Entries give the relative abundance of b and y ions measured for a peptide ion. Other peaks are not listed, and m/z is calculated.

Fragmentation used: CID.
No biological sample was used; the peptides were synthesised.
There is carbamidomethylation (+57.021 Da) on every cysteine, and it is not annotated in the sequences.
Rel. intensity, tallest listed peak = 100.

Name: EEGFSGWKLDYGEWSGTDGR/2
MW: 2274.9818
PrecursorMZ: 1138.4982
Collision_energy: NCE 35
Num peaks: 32
347.167 1 y3
448.215 2 y4
505.237 8 y5
592.269 13 y6
742.344 3 y13++
749.828 1 b13++
778.348 40 y7
793.315 9 b7
835.384 4 y14++
863.895 8 y15++
907.390 28 y8
921.410 5 b8
964.412 49 y9
965.418 16 b17++
980.945 5 y17++
1009.456 40 y18++
1034.494 20 b9
1073.977 32 y19++
1127.475 100 y10
1149.521 27 b10
1242.502 74 y11
1312.584 10 b11
1355.586 74 y12
1369.606 2 b12
1483.681 43 y13
1498.649 12 b13
1669.760 7 y14
1684.728 5 b14
1726.782 8 y15
1771.760 2 b15
1813.814 6 y16
1929.829 1 b17

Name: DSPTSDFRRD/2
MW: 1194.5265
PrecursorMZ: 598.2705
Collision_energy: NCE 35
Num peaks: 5
401.167 3 b4
488.199 4 b5
497.241 5 y8++
531.752 12 b9++
540.757 100 y9++

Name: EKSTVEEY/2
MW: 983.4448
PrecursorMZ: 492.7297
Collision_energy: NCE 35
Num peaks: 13
182.081 100 y1
258.145 2 b2
311.124 41 y2
402.193 10 b7++
428.208 15 y7++
440.166 68 y3
446.225 2 b4
539.235 12 y4
545.293 17 b5
640.282 5 y5
674.336 20 b6
727.314 44 y6
803.378 46 b7

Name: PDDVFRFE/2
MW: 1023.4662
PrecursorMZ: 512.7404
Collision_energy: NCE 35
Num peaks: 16
148.060 2 y1
213.087 21 b2
295.129 12 y2
328.114 48 b3
365.680 10 b6++
427.182 30 b4
439.214 28 b7++
451.230 28 y3
464.214 2 y7++
574.251 6 b5
598.298 100 y4
697.367 28 y5
730.352 16 b6
812.394 70 y6
877.420 8 b7
927.421 33 y7

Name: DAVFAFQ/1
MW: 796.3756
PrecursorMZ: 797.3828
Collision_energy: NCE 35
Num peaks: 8
286.140 3 b3
294.145 7 y2
365.182 7 y3
433.208 5 b4
504.245 44 b5
512.250 26 y4
611.319 8 y5
651.314 100 b6

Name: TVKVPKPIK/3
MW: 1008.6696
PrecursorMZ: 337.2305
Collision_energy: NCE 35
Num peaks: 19
147.113 6 y1
179.128 8 y3++
201.123 18 b2
243.176 2 y4++
260.197 7 y2
263.173 3 b5++
291.702 7 y5++
327.221 32 b6++
329.218 9 b3
357.250 38 y3
375.747 4 b7++
405.284 100 y7++
428.287 12 b4
432.289 13 b8++
454.818 23 y8++
485.345 3 y4
525.340 7 b5
582.397 20 y5
681.466 5 y6